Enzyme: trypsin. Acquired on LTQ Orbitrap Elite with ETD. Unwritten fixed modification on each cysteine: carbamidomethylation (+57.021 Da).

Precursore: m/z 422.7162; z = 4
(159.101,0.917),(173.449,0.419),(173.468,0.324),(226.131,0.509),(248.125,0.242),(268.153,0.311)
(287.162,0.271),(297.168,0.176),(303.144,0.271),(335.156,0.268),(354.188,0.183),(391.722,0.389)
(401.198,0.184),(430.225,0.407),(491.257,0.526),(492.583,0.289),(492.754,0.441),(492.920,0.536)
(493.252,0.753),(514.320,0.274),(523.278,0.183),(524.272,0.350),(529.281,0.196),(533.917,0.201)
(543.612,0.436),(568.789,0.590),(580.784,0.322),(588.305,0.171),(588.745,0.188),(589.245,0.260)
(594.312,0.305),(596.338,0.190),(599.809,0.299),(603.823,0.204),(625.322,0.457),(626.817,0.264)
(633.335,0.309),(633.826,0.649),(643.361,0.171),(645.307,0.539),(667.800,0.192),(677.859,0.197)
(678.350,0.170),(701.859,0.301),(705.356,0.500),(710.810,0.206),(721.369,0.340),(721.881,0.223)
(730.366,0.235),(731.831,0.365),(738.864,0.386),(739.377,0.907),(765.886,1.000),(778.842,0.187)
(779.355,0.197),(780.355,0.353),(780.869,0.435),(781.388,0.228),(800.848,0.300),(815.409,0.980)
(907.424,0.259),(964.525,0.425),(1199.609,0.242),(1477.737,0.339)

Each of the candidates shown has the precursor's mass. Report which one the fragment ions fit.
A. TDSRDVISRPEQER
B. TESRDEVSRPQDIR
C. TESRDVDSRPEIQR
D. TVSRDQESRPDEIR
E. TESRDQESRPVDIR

The answer is C.

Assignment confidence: very strong, 99%
Peak identities: 159.101 (z1); 248.125 (c2); 287.162 (z2); 335.156 (c3); 391.722 (z6++); 491.257 (c4); 492.754 (z8++); 529.281 (z4); 580.784 (c10++); 599.809 (z10++); 645.307 (c11++); 677.859 (z11++); 701.859 (c12++); 705.356 (c6); 721.369 (z12++); 765.886 (c13++); 907.424 (c8); 1199.609 (z10+H)